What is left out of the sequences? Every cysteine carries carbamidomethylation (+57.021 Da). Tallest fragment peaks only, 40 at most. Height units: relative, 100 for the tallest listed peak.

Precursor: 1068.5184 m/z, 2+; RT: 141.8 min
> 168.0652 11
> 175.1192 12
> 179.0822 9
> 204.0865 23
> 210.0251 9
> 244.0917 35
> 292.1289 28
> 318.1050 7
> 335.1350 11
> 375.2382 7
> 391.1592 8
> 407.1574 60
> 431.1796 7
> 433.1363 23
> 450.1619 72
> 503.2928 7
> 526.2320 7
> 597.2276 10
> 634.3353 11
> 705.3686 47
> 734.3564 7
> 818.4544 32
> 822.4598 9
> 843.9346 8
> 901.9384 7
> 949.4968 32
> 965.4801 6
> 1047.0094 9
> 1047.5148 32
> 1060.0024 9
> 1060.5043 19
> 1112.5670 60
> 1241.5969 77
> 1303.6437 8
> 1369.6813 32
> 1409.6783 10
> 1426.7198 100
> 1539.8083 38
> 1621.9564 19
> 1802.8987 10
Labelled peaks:
y1: 175.1192
y3: 375.2382
y4: 503.2928
y5: 634.3353
y6: 705.3686
y7: 818.4544
y8: 949.4968
y9: 1112.5670
y10: 1241.5969
y11: 1369.6813
y12: 1426.7198
y13: 1539.8083
y14(2+): 843.9346
y16(2+): 965.4801
b2: 335.1350
b3: 450.1619
b4: 597.2276
y12-17: 1409.6783
b2-17: 318.1050
b3-17: 433.1363
a1: 179.0822
precursor-17(2+): 1060.0024
int(QD): 244.0917
int(QDF): 391.1592
precursor-17(2+) isotope: 1060.5043
Candidate peptides: {"(+43.01)-YQDFLGKEYMIAMQSLR": "85%", "something else": "15%"}
Elemental formula: C95H146N24O28S2
Precursor mass error: +2.0 ppm
Share of listed intensity explained: 73%
Measured neutral mass: 2135.022 Da
Order taken from the database: S15-L16

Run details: Species of origin: Salmo salar. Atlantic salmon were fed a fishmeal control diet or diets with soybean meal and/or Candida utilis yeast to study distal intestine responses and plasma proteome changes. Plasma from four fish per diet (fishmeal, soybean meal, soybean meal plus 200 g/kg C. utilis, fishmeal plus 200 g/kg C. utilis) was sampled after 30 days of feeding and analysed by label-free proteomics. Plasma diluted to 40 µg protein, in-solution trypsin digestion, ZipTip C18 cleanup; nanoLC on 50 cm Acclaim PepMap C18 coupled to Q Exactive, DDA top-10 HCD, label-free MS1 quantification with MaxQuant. Sample conditions: material: blood plasma. Protein cleavage by trypsin. Note that the instrument was Q Exactive.